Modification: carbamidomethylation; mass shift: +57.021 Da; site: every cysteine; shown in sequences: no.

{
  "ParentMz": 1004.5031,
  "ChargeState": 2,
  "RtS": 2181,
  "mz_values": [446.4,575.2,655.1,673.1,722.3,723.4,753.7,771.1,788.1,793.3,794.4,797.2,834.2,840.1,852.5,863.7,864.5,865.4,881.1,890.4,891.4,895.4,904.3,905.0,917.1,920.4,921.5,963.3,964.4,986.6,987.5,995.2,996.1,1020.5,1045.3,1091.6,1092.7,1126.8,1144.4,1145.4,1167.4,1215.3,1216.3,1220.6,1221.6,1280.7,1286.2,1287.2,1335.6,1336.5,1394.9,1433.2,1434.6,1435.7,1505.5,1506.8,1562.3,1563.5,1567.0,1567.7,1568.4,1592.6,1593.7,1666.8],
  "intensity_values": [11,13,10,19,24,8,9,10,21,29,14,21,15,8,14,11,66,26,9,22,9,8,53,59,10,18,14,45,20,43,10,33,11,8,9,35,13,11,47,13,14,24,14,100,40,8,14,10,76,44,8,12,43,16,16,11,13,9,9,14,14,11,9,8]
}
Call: AESQSAVDEKVAAFEASIR
How sure: firm
PTMs: none
Chemical formula: C85H138N24O32
Calculated monoisotopic mass: 2006.9909 Da
Mass error: +0.4 ppm
Share of listed intensity explained: 68%
Backbone bonds with an ion: 13 of 18
From protein: Phosphoglucomutase (C8U37_106131, A0A2T5IMG8)
Protein's organism: Trichococcus patagoniensis
Neutral mass: 2006.992 Da
Order not shown by the fragments: A1-E2, S3-Q4, A16-R19
Identified fragments: y11 (1220.6); y12 (1335.6); y8 (864.5); y17^2+ (904.3); b11 (1144.4); y9 (963.3); y12 isotope (1336.5); y13 (1434.6); y11 isotope (1221.6); y10 (1091.6); precursor-18^2+ (995.2); y7 (793.3); y8 isotope (865.4); y6 (722.3); b12 (1215.3); b8 (788.1); y9 isotope (964.4); b7 (673.1); y14 (1505.5); y13 isotope (1435.7); b12 isotope (1216.3); y7 isotope (794.4); b11 isotope (1145.4); y10 isotope (1092.7); y5 (575.2); y4 (446.4); y15 (1592.6); b7-18 (655.1); b9 (917.1); b8-17 (771.1); b10 (1045.3); y15 isotope (1593.7); y6 isotope (723.4); y17-18^2+ (895.4)

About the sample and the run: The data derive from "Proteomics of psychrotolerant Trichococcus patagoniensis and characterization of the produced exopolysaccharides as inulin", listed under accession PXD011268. This sample is of Trichococcus patagoniensis origin. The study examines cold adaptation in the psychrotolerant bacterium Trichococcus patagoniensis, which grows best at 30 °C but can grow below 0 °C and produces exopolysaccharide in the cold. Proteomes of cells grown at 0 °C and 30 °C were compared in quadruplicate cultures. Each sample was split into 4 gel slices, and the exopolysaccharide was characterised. Sample details: strain: DSM 18806T; material: cells; treatment: growth at 0 °C; extract: French press lysate, in-gel tryptic digest; fraction: gel slice b. Cleavage enzyme: trypsin. The mass spectrometer used was LTQ Orbitrap, with CID as the fragmentation method. The fragment scans are low resolution (about ±0.5 m/z).